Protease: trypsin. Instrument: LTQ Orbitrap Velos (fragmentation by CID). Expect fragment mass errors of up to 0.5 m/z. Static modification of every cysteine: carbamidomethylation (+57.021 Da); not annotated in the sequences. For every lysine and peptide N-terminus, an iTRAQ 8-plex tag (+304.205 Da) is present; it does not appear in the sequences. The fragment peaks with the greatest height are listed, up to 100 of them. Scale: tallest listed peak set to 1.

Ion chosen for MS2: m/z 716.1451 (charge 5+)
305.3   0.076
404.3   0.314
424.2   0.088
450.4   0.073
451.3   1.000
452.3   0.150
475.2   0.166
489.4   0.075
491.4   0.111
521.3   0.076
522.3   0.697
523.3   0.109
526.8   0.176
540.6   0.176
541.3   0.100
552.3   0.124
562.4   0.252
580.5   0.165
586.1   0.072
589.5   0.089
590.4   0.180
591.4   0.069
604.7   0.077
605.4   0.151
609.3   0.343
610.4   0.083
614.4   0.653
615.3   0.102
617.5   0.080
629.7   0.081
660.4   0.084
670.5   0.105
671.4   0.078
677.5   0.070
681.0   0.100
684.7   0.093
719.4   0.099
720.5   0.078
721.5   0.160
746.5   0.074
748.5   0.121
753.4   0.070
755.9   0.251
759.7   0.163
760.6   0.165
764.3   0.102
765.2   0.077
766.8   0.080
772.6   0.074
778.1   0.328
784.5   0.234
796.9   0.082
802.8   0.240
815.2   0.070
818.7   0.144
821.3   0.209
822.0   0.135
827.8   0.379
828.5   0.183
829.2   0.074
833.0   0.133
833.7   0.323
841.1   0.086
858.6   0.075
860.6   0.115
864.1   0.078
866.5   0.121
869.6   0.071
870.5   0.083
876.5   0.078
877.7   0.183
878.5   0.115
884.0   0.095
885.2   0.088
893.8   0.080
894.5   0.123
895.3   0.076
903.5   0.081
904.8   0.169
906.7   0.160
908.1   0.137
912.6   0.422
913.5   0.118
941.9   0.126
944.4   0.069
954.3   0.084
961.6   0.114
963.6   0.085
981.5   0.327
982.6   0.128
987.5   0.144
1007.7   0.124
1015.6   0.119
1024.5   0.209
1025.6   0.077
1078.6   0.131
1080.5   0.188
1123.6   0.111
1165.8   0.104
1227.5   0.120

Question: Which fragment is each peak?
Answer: y1+ +K = 451.3 | y2+ +A = 522.3 | y3+ +S = 609.3 | y3++ = 305.3 | y13++ = 912.6 | y17+++ = 746.5 | b1+ +V = 404.3 | b2+ +A = 475.2 | b3+ +D = 590.4 | b4+ +E = 719.4 | b5+ +M[+15.9949] = 866.5 | b6+ +D = 981.5 | b7+ +V = 1080.5 | b8+ +M[+15.9949] = 1227.5 | b8++ = 614.4 | b13++ = 877.7 | b15++ +GY = 987.5 | b18++ +SIR = 1165.8 | a3+ = 562.4 | y1+ isotope = 452.3 | y2+ isotope = 523.3 | y3+ isotope = 610.4 | b6+ isotope = 982.6

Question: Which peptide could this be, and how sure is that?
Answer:
#1 VADEM[+15.9949]DVM[+15.9949]LGQEVGYSIRFEDCSSAK (prob. 0.99)

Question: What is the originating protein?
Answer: RNA helicase (Dhx15, D3ZD97, Rattus norvegicus), residues 206 to 231 (not unique: other genes encoding it, 1).

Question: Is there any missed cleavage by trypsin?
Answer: Uncut after R18; total 1.

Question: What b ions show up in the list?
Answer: b1, b2, b3, b4, b5, b6, b7, b8, b13, b15 and b18.